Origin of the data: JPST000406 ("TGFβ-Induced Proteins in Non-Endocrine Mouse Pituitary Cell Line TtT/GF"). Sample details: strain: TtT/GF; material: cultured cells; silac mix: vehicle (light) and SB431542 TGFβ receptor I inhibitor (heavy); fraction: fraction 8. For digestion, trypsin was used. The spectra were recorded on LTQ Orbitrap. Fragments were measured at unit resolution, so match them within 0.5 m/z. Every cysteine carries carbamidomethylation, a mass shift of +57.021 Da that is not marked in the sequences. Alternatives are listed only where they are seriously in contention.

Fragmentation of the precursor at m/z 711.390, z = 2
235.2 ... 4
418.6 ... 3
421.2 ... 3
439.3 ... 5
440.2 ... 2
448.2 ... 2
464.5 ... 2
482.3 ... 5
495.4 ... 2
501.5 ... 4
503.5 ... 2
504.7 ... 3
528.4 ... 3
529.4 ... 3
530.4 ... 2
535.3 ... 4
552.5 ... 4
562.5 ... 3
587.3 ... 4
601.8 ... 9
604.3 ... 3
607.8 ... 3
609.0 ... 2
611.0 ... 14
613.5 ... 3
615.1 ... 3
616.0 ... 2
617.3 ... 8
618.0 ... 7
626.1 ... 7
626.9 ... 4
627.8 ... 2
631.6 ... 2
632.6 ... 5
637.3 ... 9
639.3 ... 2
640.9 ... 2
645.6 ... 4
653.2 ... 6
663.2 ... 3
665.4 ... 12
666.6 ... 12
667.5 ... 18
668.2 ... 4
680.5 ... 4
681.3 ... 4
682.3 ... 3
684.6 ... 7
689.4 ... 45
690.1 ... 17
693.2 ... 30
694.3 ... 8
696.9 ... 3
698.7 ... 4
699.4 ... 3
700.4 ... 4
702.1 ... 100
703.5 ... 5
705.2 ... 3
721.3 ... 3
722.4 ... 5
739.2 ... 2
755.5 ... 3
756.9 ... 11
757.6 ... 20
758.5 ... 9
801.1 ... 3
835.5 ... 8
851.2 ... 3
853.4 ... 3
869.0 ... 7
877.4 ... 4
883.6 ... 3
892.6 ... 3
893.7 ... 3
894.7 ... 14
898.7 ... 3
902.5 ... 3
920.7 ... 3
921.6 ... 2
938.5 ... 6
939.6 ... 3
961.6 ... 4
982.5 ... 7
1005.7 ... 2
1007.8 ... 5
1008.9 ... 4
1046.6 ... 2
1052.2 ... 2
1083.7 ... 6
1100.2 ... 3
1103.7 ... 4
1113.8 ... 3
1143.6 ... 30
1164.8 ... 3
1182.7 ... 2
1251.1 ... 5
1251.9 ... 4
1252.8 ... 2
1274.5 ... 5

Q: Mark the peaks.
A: b5 at 528.4, y5 at 587.3, b6 at 665.4, y6 at 700.4, parent-18^2 at 702.1, b7 at 722.4, y7 at 757.6, y7 M+1 at 758.5, b8 at 835.5, y8 at 894.7, b9 at 982.5, y9 at 1007.8, y9 M+1 at 1008.9, b11 at 1182.7

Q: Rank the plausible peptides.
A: AVEDIHGLFSLSK(+6) (0.99)

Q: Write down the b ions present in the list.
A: b5, b6, b7, b8, b9 and b11.